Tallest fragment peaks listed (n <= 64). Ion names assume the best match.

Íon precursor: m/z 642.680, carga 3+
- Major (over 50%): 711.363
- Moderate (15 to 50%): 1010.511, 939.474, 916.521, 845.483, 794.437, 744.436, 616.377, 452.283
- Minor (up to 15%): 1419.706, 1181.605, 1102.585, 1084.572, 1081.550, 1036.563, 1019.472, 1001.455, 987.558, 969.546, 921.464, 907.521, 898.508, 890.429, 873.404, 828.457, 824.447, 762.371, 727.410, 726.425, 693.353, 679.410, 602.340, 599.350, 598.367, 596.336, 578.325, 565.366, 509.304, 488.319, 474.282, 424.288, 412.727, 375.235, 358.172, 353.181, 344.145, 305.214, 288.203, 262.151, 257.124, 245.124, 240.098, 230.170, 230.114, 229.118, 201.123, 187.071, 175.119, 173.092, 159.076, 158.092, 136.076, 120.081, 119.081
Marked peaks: 120.081 [immonium F], 158.092 [y1-NH3], 159.076 [int(DA-CO)], 173.092 [int(AT)], 175.119 [y1], 187.071 [int(DA)], 201.123 [int(LS)], 229.118 [int(DL)], 230.114 [int(TQ)], 245.124 [y2-NH3], 257.124 [int(QQ)], 262.151 [y2], 305.214 [whole tag], 344.145 [int(DLD)], 358.172 [int(TQQ)], 375.235 [y3], 424.288 [a1], 452.283 [b1], 488.319 [y4], 509.304 [b2], 578.325 [b3-H2O], 596.336 [b3], 598.367 [y5-H2O], 599.350 [y5-NH3], 616.377 [y5], 693.353 [b4-H2O], 711.363 [b4], 726.425 [y6-H2O], 727.410 [y6-NH3], 744.436 [y6], 824.447 [b5], 828.457 [y7-NH3], 845.483 [y7], 898.508 [y8-H2O], 916.521 [y8], 921.464 [b6-H2O], 939.474 [b6], 969.546 [y9-H2O], 987.558 [y9], 1010.511 [b7], 1081.550 [b8], 1084.572 [y10-H2O], 1102.585 [y10]
Candidates: {"[TMTpro]-FGSDLDAATQQLLSR": 0.99}
Modified residues: a TMTpro tag on the N-terminus
Molecular formula: C77[13C]7H137N21[15N]2O28
Calculated monoisotopic mass: 1925.0179 Da
Share of listed intensity explained: 84%
Bonds covered: 14 of 14
Neutral mass: 1925.018 Da
Residues whose order the peaks leave open: none

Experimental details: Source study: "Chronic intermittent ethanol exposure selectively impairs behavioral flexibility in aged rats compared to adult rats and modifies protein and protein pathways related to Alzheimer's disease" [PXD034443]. Sample: Rattus norvegicus. Protein digestion was performed with trypsin. The data come from Q Exactive HF.